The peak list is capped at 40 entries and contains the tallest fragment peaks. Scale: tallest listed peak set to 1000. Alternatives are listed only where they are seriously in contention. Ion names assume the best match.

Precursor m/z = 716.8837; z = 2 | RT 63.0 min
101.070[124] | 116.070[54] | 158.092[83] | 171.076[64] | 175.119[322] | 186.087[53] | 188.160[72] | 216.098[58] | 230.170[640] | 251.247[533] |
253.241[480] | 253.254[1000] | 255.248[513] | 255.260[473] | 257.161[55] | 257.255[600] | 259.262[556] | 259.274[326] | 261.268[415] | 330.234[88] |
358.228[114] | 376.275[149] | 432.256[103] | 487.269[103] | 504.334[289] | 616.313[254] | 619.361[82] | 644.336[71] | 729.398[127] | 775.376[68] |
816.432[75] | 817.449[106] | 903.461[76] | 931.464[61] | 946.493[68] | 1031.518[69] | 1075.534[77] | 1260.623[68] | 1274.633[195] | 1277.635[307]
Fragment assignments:
y1 +R	175.119
y7	817.449
y8 +E	946.493
y9 +E	1075.534
b1 +(+229.16)-Q	358.228
b2 +E	487.269
b3 +E	616.313
b4 +L	729.398
b5 +S	816.432
b6 +S	903.461
b7 +Q	1031.518
y1-NH3	158.092
y2-NH3	257.161
a1	330.234
imm. Q	101.070
intact tag	230.170
Likeliest peptide: (+229.16)-QEELSSQQVR [99%]
Mods: a TMT 6/10/11-plex tag on the N-terminus; Calculated mass: 1431.7521 Da; From protein: Dynactin 1 (MGAL_10B052977, A0A8B6EGU4); Organism: Mytilus galloprovincialis; Precursor neutral mass: 1431.753 Da

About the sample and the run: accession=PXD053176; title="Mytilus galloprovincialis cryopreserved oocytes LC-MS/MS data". The biological source of the sample is Mytilus galloprovincialis. The digestion used trypsin. Data acquired on LTQ Orbitrap Elite.